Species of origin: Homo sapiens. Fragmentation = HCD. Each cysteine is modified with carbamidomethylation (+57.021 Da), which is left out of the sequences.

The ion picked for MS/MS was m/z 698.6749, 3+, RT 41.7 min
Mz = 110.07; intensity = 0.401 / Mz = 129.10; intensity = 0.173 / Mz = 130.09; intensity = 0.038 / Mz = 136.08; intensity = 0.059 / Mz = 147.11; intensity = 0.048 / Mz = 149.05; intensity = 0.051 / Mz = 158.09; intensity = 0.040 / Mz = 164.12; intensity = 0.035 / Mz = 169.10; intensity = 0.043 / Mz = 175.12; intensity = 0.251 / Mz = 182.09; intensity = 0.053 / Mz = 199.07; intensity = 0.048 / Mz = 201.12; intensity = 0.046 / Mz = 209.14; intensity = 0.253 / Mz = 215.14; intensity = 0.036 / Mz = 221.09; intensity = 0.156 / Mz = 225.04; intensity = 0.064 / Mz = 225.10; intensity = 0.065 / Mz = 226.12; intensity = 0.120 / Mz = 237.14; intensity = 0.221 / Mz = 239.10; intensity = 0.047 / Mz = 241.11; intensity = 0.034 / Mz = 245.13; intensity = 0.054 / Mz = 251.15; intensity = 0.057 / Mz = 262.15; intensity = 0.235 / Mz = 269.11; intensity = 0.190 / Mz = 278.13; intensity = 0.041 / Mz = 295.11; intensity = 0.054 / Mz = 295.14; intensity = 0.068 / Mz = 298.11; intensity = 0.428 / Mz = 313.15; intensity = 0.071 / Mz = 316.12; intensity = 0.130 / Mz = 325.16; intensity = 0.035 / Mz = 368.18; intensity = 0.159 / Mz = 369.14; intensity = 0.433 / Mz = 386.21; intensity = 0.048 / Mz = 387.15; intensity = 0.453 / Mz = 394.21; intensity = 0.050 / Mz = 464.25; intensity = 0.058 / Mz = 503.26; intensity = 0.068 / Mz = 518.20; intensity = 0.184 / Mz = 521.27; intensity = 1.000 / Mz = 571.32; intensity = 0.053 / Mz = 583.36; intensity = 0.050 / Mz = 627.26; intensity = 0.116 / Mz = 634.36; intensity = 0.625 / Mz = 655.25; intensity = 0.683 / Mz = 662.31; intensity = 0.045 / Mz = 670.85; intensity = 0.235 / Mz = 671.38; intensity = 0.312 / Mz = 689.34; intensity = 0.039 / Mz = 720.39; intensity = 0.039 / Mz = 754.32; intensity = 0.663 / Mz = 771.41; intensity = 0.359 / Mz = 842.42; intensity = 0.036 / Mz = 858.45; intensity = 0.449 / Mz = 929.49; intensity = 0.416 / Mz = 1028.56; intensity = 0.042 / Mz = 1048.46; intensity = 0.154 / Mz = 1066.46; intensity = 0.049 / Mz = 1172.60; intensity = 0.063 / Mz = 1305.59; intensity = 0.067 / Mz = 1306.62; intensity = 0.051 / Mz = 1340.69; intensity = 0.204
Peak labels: 175.12 y1, 262.15 y2, 464.25 y4, 521.27 y5, 634.36 y6, 771.41 y7, 386.21 y7²⁺, 858.45 y8, 929.49 y9, 1028.56 y10, 1172.60 y12, 1340.69 y14, 670.85 y14²⁺, 720.39 y15²⁺, 316.12 b3, 387.15 b4, 518.20 b5, 655.25 b6, 754.32 b7, 1066.46 b11, 662.31 b14²⁺, 158.09 y1-NH3, 245.13 y2-NH3, 503.26 y5-H2O, 298.11 b3-H2O, 369.14 b4-H2O, 1048.46 b11-H2O, 1305.59 b14-H2O, 627.26 a6, 169.10 internal-PA, 209.14 internal-HV-CO, 225.10 internal-SH, 226.12 internal-PAG, 237.14 internal-HV, 241.11 internal-MH-CO, 251.15 internal-HL, 269.11 internal-MH, 313.15 internal-PAGS, 368.18 internal-MHV, 110.07 imm(H)
Possible identities:
1) (ac)-GDTAMHVPAGSVASHLGTTSR [99%]
PTMs: acetylation on the N-terminus | Theoretical neutral mass: 2092.9960 Da | Precursor error: +3.3 ppm | Explained intensity: 85% | Source protein: Tumor necrosis factor ligand superfamily member 8 (TNFSF8, P32971) | Protein positions: 16-36 | Taxon: Homo sapiens | Precursor neutral mass: 2093.003 Da | Residues the ladder does not order: G1-T3, P8-A9, G10-S11